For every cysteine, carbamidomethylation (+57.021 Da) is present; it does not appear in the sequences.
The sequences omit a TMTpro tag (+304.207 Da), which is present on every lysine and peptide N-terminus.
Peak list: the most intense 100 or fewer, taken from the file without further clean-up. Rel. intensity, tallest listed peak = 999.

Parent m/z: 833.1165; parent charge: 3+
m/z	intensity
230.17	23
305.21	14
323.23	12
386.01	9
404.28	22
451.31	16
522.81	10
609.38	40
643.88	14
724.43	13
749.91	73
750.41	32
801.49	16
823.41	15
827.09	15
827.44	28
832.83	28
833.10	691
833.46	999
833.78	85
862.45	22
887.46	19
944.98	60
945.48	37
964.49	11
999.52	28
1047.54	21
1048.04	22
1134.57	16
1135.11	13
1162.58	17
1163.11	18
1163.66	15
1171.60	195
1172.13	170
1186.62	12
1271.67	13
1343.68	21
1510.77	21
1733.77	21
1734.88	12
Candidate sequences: {"VIQEGRGELPDFQDGTK": "firm, 99%"}
Mods: only the fixed ones; Monoisotopic mass: 2496.3469 Da; Precursor error: -7.7 ppm; Explained intensity: 17%; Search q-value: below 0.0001; Species: Homo sapiens; Neutral mass: 2496.328 Da; Order taken from the database: I2-E4, G5-R6, E8-L9, P10-D11, F12-Q13, G15-T16
Identified fragments: 451.31 y1; 609.38 y3; 724.43 y4; 999.52 y6; 1510.77 y11; 862.45 y13^2; 1047.54 y16^2; 404.28 b1; 522.81 b7^2; 643.88 b9^2; 749.91 b11^2; 887.46 b13^2; 944.98 b14^2; 964.49 b15-H2O^2; 827.44 p-NH3^3; 305.21 intact tag; 750.41 b11^2 M+1; 945.48 b14^2 M+1; 1048.04 y16^2 M+1

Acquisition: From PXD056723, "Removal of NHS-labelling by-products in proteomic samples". Species listed for the study: Homo sapiens and Bos taurus. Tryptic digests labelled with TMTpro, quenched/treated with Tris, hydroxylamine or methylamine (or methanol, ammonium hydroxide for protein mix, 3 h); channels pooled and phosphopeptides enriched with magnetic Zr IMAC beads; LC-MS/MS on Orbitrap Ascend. Sample conditions: strain: Expi293; material: cell line tryptic peptides; treatment: Tris quench. The proteins had been digested by trypsin. Setup: Orbitrap Ascend, HCD.